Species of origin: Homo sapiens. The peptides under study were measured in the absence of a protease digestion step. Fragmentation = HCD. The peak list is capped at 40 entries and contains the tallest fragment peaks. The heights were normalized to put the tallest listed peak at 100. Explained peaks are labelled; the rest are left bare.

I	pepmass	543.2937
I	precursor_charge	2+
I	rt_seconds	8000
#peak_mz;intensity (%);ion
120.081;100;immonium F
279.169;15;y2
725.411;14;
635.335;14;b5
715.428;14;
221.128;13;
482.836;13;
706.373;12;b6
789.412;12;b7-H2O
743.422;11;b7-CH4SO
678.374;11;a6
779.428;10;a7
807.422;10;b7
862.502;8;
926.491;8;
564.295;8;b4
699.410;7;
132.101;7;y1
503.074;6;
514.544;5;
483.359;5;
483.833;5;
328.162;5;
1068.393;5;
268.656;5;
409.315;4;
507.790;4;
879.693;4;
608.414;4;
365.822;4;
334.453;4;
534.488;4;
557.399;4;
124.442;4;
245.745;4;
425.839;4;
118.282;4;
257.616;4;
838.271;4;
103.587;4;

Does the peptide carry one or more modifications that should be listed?
Yes, the peptide bears oxidation on M1.

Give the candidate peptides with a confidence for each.
M[Oxidation]RFLAATFL
Est. probability: 0.99